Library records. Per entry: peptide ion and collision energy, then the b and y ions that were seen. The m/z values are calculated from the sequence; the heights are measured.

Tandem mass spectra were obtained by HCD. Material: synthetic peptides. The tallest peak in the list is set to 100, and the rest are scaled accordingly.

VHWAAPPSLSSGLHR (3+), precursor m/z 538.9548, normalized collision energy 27
525.788 = 100 "y10++"
656.347 = 66 "y6"
565.288 = 61 "b5"
237.135 = 49 "b2"
569.315 = 30 "y5"
689.865 = 26 "y13++"
953.516 = 21 "y9"
482.283 = 17 "y4"
846.426 = 17 "b8"
856.464 = 16 "y8"
561.307 = 15 "y11++"
423.214 = 14 "b3"
331.674 = 14 "b6++"
769.432 = 13 "y7"
328.677 = 12 "y6++"
1050.569 = 10 "y10"
662.341 = 10 "b6"
494.251 = 9 "b4"
385.219 = 6 "y7++"
423.716 = 6 "b8++"
596.825 = 6 "y12++"
175.119 = 5 "y1"
477.262 = 5 "y9++"
285.161 = 5 "y5++"
312.178 = 4 "y2"
380.200 = 4 "b7++"
523.775 = 3 "b10++"
425.262 = 3 "y3"
959.510 = 2 "b9"
1121.606 = 2 "y11"
283.148 = 2 "b5++"
567.291 = 1 "b11++"
241.645 = 1 "y4++"
759.394 = 1 "b7"
480.259 = 1 "b9++"

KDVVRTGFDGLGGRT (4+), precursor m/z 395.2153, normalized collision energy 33
390.210 = 100 "y4"
333.188 = 13 "y3"
538.280 = 10 "b10++"
452.256 = 10 "b8++"
509.769 = 9 "b9++"
195.608 = 6 "y4++"
378.722 = 4 "b7++"
244.129 = 3 "b2"
503.294 = 3 "y5"
276.167 = 2 "y2"
120.066 = 2 "y1"
343.198 = 1 "b3"
252.150 = 1 "y5++"
560.315 = 1 "y6"
167.098 = 1 "y3++"
903.505 = 1 "b8"
756.436 = 1 "b7"
598.367 = 1 "b5"
299.687 = 1 "b5++"
1075.553 = 1 "b10"
338.175 = 1 "y7++"
350.211 = 1 "b6++"
442.266 = 1 "b4"
879.432 = 1 "y9"
699.415 = 1 "b6"

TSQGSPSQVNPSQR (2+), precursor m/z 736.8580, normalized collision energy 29
1012.517 = 100 "y9"
487.262 = 41 "y4"
601.305 = 33 "y5"
1156.571 = 26 "y11"
506.762 = 22 "y9++"
642.818 = 14 "y12++"
700.374 = 14 "y6"
1099.549 = 12 "y10"
461.199 = 10 "b5"
915.464 = 8 "y8"
872.411 = 7 "b9"
828.432 = 7 "y7"
986.454 = 6 "b10"
550.278 = 5 "y10++"
317.146 = 5 "b3"
175.119 = 5 "y1"
374.167 = 4 "b4"
1284.629 = 4 "y12"
303.178 = 4 "y2"
189.087 = 3 "b2"
686.334 = 3 "y13++"

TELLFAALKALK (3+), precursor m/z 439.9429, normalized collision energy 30
231.098 = 100 "b2"
861.556 = 87 "y8"
714.487 = 79 "y7"
431.281 = 67 "y8++"
643.450 = 54 "y6"
487.823 = 37 "y9++"
544.366 = 25 "y10++"
572.413 = 22 "y5"
331.234 = 21 "y3"
459.329 = 21 "y4"
147.113 = 19 "y1"
357.747 = 17 "y7++"
344.182 = 13 "b3"
974.640 = 11 "y9"
322.229 = 10 "y6++"
260.197 = 9 "y2"
608.887 = 4 "y11++"
457.266 = 3 "b4"
286.710 = 2 "y5++"
675.371 = 1 "b6"
604.334 = 1 "b5"

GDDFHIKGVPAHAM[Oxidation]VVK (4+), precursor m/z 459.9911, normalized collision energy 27
555.636 = 100 "y15+++"
434.739 = 28 "y8++"
517.294 = 24 "y14+++"
173.056 = 23 "b2"
468.271 = 19 "y13+++"
593.979 = 16 "y16+++"
147.113 = 15 "y1"
563.322 = 8 "y5"
350.694 = 8 "y6++"
512.784 = 7 "y10++"
569.288 = 6 "b11++"
576.832 = 6 "y11++"
498.238 = 6 "b14+++"
288.083 = 5 "b3"
422.585 = 5 "y12+++"
386.213 = 5 "y7++"
746.854 = 4 "b14++"
868.471 = 4 "y8"
384.890 = 4 "y11+++"
485.243 = 4 "b9++"
173.128 = 4 "y3++"
246.181 = 3 "y2"
449.226 = 3 "b13+++"
531.261 = 3 "b15+++"
572.210 = 3 "b5"
700.381 = 3 "y6"
492.285 = 3 "y4"
425.547 = 2 "b12+++"

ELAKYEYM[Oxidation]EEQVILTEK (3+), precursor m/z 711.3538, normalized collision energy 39
377.203 = 100 "y3"
490.287 = 77 "y4"
147.113 = 67 "y1"
603.371 = 54 "y5"
276.155 = 36 "y2"
702.440 = 26 "y6"
243.134 = 25 "b2"
830.498 = 17 "y7"
734.372 = 15 "b6"
897.435 = 11 "b7"
605.329 = 10 "b5"
1088.583 = 8 "y9"
442.266 = 6 "b4"
314.171 = 5 "b3"
1044.471 = 5 "b8"

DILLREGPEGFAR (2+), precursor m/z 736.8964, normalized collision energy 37
679.383 = 100 "y12++"
733.363 = 43 "y7"
175.119 = 43 "y1"
450.246 = 39 "y4"
862.405 = 39 "y8"
229.118 = 39 "b2"
342.202 = 25 "b3"
1227.637 = 23 "b11"
1023.547 = 18 "b9"
1080.568 = 17 "b10"
676.341 = 14 "y6"
611.388 = 11 "b5"
622.841 = 9 "y11++"
797.452 = 9 "b7"
740.430 = 8 "b6"
1298.674 = 6 "b12"
614.322 = 5 "b11++"
246.156 = 5 "y2"
566.299 = 4 "y10++"
509.757 = 4 "y9++"
455.286 = 1 "b4"
1018.506 = 1 "y9"

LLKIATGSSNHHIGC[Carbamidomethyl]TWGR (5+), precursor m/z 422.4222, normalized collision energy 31
232.140 = 100 "y2"
418.220 = 64 "y3"
519.267 = 18 "y4"
175.119 = 16 "y1"
736.320 = 10 "y6"
227.175 = 8 "b2"
468.354 = 8 "b4"
630.346 = 7 "b12++"
355.270 = 7 "b3"
260.137 = 6 "y4++"
734.829 = 5 "y13++"
785.352 = 4 "y14++"
490.221 = 4 "y13+++"
849.404 = 4 "y7"
493.735 = 3 "y8++"
539.392 = 3 "b5"
679.298 = 3 "y5"
523.904 = 3 "y14+++"
820.871 = 3 "y15++"
477.269 = 3 "b14+++"
662.802 = 3 "y11++"
986.463 = 3 "y8"
706.318 = 2 "y12++"
562.264 = 2 "y9++"
420.567 = 2 "b12+++"
209.614 = 2 "y3++"
619.286 = 2 "y10++"
877.413 = 1 "y16++"
471.214 = 1 "y12+++"
561.817 = 1 "b11++"
715.399 = 1 "b14++"
1122.627 = 1 "b11"
547.583 = 1 "y15+++"
442.204 = 1 "y11+++"
340.153 = 1 "y5++"

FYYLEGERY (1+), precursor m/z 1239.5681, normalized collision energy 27
524.246 = 100 "y4"
1058.494 = 56 "b8"
338.182 = 48 "y2"
474.202 = 36 "b3"
716.329 = 17 "b5"
311.139 = 15 "b2"
587.286 = 11 "b4"
902.393 = 7 "b7"
653.289 = 6 "y5"

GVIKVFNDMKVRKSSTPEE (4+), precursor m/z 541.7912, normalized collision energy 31
148.060 = 100 "y1"
673.035 = 69 "b18+++"
597.670 = 56 "b16+++"
157.097 = 12 "b2"
497.345 = 10 "b5"
630.021 = 9 "b17+++"
760.872 = 9 "y13++"
873.483 = 9 "b8"
374.156 = 8 "y3"
670.023 = 7 "y17+++"
632.328 = 5 "y16+++"
883.941 = 5 "y15++"
270.181 = 5 "b3"
896.001 = 4 "b16++"
616.347 = 3 "b11++"
644.413 = 3 "b6"
646.337 = 3 "y11++"
563.987 = 3 "b15+++"
703.851 = 2 "y12++"
502.765 = 2 "b9++"
834.406 = 2 "y14++"
398.276 = 2 "b4"
277.103 = 1 "y2"
580.817 = 1 "y10++"
437.245 = 1 "b8++"

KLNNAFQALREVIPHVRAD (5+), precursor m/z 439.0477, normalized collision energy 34
694.363 = 100 "y6"
347.685 = 86 "y6++"
470.272 = 38 "b4"
597.310 = 37 "y5"
460.251 = 37 "y4"
299.159 = 32 "y5++"
688.394 = 27 "y12++"
459.265 = 19 "y12+++"
501.951 = 16 "y13+++"
541.309 = 16 "b5"
356.229 = 16 "b3"
134.045 = 13 "y1"
752.423 = 10 "y13++"
550.974 = 7 "y14+++"
242.186 = 6 "b2"
361.183 = 6 "y3"
652.875 = 6 "y11++"
435.586 = 3 "y11+++"
807.447 = 3 "y7"
404.227 = 3 "y7++"
643.354 = 3 "b11++"
596.333 = 3 "y10++"
235.640 = 2 "b4++"
397.891 = 2 "y10+++"
181.095 = 1 "y3++"

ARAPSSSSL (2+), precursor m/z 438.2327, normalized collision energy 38
132.102 = 100 "y1"
219.134 = 80 "y2"
299.183 = 42 "b3"
228.146 = 36 "b2"
483.267 = 35 "b5"
570.299 = 33 "b6"
657.331 = 28 "b7"
744.363 = 14 "b8"
242.137 = 4 "b5++"
306.166 = 3 "y3"
396.235 = 2 "b4"
198.621 = 1 "b4++"
285.653 = 1 "b6++"
577.283 = 1 "y6"
804.421 = 1 "y8"
480.230 = 1 "y5"
329.169 = 1 "b7++"

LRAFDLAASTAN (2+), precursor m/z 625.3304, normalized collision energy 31
787.446 = 100 "b7"
858.483 = 95 "b8"
133.061 = 63 "y1"
429.745 = 62 "b8++"
394.227 = 55 "b7++"
716.409 = 41 "b6"
204.098 = 40 "y2"
945.515 = 36 "b9"
1046.563 = 33 "b10"
603.325 = 29 "b5"
1117.600 = 25 "b11"
305.146 = 12 "y3"
392.178 = 8 "y4"
473.261 = 7 "b9++"
358.708 = 5 "b6++"
463.215 = 4 "y5"
270.192 = 3 "b2"

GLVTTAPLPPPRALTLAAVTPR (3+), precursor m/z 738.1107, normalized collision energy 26
835.504 = 100 "b17++"
835.509 = 100 "y16++"
871.022 = 18 "b18++"
871.028 = 18 "y17++"
730.441 = 17 "y14++"
972.075 = 15 "y19++"
921.552 = 14 "y18++"
543.314 = 6 "b6"
270.181 = 3 "b3"
371.229 = 2 "b4"
1021.610 = 2 "y20++"
171.113 = 2 "b2"
786.983 = 1 "y15++"
681.914 = 1 "y13++"
472.277 = 1 "b5"
472.288 = 1 "y4"
753.451 = 1 "b8"
614.362 = 1 "y6"
828.494 = 1 "y8"
636.377 = 1 "b13++"
175.119 = 1 "y1"
727.446 = 1 "y7"
692.919 = 1 "b14++"
633.388 = 1 "y12++"
272.172 = 1 "y2"